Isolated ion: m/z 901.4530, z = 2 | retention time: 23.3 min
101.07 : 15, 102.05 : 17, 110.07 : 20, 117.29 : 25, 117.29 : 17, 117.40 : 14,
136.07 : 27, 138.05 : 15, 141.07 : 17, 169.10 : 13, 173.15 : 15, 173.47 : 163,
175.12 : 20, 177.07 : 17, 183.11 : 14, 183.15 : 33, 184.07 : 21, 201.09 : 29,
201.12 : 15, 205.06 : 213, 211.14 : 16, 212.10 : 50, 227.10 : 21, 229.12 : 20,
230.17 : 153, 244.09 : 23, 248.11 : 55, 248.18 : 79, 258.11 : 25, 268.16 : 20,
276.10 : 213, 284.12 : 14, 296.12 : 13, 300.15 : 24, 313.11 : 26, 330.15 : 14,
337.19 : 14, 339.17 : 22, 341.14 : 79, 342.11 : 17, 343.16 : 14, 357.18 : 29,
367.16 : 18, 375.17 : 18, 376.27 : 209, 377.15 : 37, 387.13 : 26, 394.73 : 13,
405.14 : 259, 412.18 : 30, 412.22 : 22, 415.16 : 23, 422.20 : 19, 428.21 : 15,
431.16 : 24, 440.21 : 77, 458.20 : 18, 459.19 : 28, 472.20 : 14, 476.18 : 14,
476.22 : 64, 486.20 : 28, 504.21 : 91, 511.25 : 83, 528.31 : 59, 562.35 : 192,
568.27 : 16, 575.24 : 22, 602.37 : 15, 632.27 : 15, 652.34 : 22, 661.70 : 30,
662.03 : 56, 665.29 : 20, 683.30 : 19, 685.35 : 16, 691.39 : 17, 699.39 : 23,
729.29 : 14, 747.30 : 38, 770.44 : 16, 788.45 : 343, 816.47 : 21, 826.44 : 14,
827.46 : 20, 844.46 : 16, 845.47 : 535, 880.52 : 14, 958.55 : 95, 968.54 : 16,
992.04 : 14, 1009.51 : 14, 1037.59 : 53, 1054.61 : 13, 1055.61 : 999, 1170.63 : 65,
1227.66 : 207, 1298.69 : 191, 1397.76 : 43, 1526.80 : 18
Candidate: M(+15.99)GAEVAGDPLGPEWK(+229.16) (99%)
PTMs: oxidation on M1 and a TMT 6/10/11-plex tag on K15 | Monoisotopic mass: 1800.8919 Da | Mass error: -0.3 ppm | Explained intensity: 81% | Bonds covered: 13 of 14 | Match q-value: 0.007 | From protein: 40S ribosomal protein S6 (CTHT_0005340, G0RY43) | Position in protein: 32-46 | Organism: Chaetomium thermophilum | Residues whose order the peaks leave open: M1-G2
Marked peaks:
  102.05 immonium E
  141.07 b2-CH4SO
  177.07 a2
  183.15 int. PL-CO
  201.09 int. AE
  201.12 int. EV-CO
  205.06 b2
  211.14 int. PL
  212.10 b3-CH4SO
  227.10 int. PE
  229.12 int. EV
  230.17 tag ion
  244.09 int. AGD
  248.11 a3
  258.11 int. GAE
  268.16 int. PLG
  276.10 b3
  284.12 int. GPE
  300.15 int. AEV
  341.14 b4-CH4SO
  343.16 int. VAGD
  357.18 int. GAEV
  376.27 y1
  377.15 a4
  387.13 b4-H2O
  405.14 b4
  440.21 b5-CH4SO
  476.22 a5
  486.20 b5-H2O
  504.21 b5
  511.25 b6-CH4SO
  528.31 y7++
  562.35 y2
  568.27 b7-CH4SO
  575.24 b6
  632.27 b7
  683.30 b8-CH4SO
  691.39 y3
  729.29 b8-H2O
  747.30 b8
  770.44 y4-H2O
  788.45 y4
  827.46 y5-H2O
  845.47 y5
  958.55 y6
  1037.59 y7-H2O
  1055.61 y7
  1170.63 y8
  1227.66 y9
  1298.69 y10
  1397.76 y11
  1526.80 y12

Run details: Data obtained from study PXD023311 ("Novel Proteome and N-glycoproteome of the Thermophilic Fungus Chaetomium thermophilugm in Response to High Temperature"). Species sampled: Thermochaetoides thermophila. The sample: strain: CGMCC 3.17990; material: mycelium; medium: CCM medium; time: 3 days growth; temperature: 30, 50 and 55 °C mixed in one TMT set; fraction: 2. Digestion: trypsin. Fragmentation by HCD; spectra measured on Q Exactive Plus.